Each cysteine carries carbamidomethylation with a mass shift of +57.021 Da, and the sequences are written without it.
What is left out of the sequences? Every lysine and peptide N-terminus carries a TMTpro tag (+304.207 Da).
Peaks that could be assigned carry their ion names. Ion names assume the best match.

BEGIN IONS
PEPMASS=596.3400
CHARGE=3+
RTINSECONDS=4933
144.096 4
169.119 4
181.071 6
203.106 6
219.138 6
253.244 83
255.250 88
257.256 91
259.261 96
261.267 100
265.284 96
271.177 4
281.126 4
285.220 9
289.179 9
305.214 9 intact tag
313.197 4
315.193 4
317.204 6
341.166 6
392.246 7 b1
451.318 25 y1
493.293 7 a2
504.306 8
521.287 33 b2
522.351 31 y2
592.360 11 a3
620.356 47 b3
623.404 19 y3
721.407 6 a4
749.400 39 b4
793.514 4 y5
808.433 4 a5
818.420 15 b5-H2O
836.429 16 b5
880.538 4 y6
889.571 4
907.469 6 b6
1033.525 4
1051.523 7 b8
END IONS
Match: SEVESASGLTAK
Estimated confidence: 99%
Formula: C64[13C]14H133N15[15N]4O27; Precursor error: +0.7 ppm; Intensity explained: 31%; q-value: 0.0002; Order taken from the database: none

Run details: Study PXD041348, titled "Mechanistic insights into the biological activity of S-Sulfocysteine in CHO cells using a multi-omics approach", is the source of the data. The material is from Cricetulus griseus. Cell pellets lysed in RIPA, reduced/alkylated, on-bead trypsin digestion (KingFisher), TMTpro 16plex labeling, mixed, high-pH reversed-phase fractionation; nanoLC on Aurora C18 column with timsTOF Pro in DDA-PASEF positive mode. Conditions of this sample: run type: fraction series; strain: CHO-K1 GS; material: cells; extract: tryptic peptides, high pH reversed-phase fraction; fraction: fraction 2. The peptides come from proteins digested with trypsin. Spectra were acquired on timsTOF Pro.